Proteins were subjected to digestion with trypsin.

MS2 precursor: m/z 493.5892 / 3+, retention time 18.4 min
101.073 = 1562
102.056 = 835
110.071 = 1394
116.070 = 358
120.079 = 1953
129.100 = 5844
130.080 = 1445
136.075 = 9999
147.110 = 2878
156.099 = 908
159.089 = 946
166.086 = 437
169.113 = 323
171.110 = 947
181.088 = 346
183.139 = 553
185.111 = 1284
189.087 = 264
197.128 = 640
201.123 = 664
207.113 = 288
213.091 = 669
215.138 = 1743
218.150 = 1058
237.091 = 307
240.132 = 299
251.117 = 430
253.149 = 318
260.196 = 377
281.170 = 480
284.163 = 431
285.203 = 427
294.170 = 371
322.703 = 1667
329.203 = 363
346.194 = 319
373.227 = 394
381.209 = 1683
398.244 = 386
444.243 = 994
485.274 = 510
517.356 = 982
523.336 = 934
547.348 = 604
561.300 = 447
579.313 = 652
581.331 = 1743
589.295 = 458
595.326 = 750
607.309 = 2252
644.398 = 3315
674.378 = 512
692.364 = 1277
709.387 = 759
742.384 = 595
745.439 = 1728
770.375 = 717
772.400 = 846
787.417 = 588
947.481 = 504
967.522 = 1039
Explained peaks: 218.150 = y2, 381.209 = y3, 581.331 = y5, 709.387 = y6, 444.243 = b4, 607.309 = b5, 770.375 = b6, 201.123 = y2-NH3, 692.364 = y6-NH3, 346.194 = y6-H2O^2, 589.295 = b5-H2O, 579.313 = a5, 136.075 = Imm-Y
Putative peptide: KVTDYYQSIYAK
Certainty: almost certain
PTMs: none | Formula: C69H103N15O21 | Monoisotopic mass: 1477.7453 Da | Matched intensity: 33% | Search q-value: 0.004 | Order not fixed by the main ion series: K1-D4, S8-I9, A11-K12